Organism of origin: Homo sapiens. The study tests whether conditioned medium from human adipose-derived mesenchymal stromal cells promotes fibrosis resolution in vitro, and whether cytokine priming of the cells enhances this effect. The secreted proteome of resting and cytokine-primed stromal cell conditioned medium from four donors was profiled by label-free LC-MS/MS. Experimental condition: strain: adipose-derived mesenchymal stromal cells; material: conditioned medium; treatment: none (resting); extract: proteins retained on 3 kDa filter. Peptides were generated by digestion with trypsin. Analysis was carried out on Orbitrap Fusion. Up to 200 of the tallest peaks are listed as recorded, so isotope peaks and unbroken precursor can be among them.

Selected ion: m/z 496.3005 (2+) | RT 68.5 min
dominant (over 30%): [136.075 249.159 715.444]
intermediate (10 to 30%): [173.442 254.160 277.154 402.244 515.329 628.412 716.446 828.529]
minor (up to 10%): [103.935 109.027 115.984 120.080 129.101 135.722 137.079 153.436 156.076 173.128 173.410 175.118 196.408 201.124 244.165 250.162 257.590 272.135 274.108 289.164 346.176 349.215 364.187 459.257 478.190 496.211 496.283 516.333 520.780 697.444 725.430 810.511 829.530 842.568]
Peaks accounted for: 136.075 (Y immonium) | 137.079 (Y immonium isotope) | 173.128 (int(LS-CO)) | 175.118 (y1) | 201.124 (int(LS)) | 249.159 (a2) | 250.162 (a2 isotope) | 272.135 (y2-NH3) | 277.154 (b2) | 289.164 (y2) | 346.176 (b3-H2O) | 364.187 (b3) | 402.244 (y3) | 459.257 (b4-H2O) | 515.329 (y4) | 516.333 (y4 isotope) | 628.412 (y5) | 715.444 (y6) | 716.446 (y6 isotope) | 810.511 (y7-H2O) | 828.529 (y7) | 829.530 (y7 isotope)
Proposed peptide: YLSLILNR
Conf.: very strong
Modifications: none
Precursor mass error: +0.2 ppm
Backbone bonds with an ion: 7 of 7
Protein match: Albumin (ALB, P02769)
Position in protein: 475-482
Taxon: Bos taurus
Cleavage: one end was not made by the enzyme